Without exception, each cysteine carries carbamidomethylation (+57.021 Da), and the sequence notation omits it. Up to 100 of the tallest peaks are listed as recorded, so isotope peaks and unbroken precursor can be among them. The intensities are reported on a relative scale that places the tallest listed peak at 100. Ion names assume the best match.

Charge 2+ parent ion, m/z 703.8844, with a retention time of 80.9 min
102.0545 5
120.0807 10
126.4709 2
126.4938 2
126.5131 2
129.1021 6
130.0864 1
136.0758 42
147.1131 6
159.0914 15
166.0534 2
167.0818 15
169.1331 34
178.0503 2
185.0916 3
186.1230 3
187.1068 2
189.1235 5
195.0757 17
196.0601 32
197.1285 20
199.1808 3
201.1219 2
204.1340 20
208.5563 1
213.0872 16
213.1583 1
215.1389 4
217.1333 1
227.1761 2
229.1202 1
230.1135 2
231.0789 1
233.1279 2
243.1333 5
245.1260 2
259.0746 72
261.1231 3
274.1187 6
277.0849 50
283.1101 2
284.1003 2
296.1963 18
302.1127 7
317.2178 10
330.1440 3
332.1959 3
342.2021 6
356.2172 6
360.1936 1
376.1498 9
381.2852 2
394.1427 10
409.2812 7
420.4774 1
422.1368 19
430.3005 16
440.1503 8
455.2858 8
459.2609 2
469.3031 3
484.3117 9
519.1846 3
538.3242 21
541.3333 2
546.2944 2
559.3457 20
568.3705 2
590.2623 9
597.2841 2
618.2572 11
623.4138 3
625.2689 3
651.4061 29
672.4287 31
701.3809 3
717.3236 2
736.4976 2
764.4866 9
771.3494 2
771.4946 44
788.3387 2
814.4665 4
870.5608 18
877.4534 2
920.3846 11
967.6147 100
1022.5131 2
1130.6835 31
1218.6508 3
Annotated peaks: 147.1131 [y1 +K], 204.1340 [y2 +G], 317.2178 [y3 +L], 430.3005 [y4 +L], 559.3457 [y5 +E], 672.4287 [y6 +I], 771.4946 [y7 +V], 870.5608 [y8 +V], 967.6147 [y9 +P], 484.3117 [y9^2], 1130.6835 [y10 +Y], 277.0849 [b2 +EM[+15.9949]], 440.1503 [b3 +Y], 129.1021 [y1-18], 130.0864 [y1-17], 186.1230 [y2-18], 187.1068 [y2-17], 541.3333 [y5-18], 213.0872 [b2-64], 259.0746 [b2-18], 376.1498 [b3-64], 422.1368 [b3-18], 519.1846 [b4-18], 618.2572 [b5-18], 717.3236 [b6-18], 102.0545 [a1], 169.1331 [int(PV-28)], 197.1285 [int(PV)], 199.1808 [int(LL-28)], 213.1583 [int(VI)], 215.1389 [int(IE-28)], 227.1761 [int(LL)], 233.1279 [int(YP-28)], 243.1333 [int(IE)], 261.1231 [int(YP)], 296.1963 [int(PVV)], 342.2021 [int(VIE)], 356.2172 [int(IEL)], 360.1936 [int(YPV)], 409.2812 [int(PVVI)], 455.2858 [int(VIEL)], 459.2609 [int(YPVV)], 469.3031 [int(IELL)], 538.3242 [int(PVVIE)], 651.4061 [int(PVVIEL)], 136.0758 [immonium Y]
Candidates:
- EM[+15.9949]YPVVIELLGK 0.99
PTMs: oxidation on M2
Precursor error: +1.1 ppm
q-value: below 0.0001
Source protein: SEC7 domain-containing protein (SMACR_09048, A0A8S8ZE57)
Species: Sordaria macrospora
Observed mass: 1405.754 Da
Stretches of unproven order: E1-M2

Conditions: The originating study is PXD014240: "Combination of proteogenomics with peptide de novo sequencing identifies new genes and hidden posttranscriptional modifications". Organism: Sordaria macrospora. Recorded for this sample: strain: R19027 (wild type); genotype: wild type; genome: PRJNA391581; material: mycelium; time: 7 days; medium: BMM liquid medium; method: trypsin digestion, pH 8. Proteins were proteolysed with trypsin.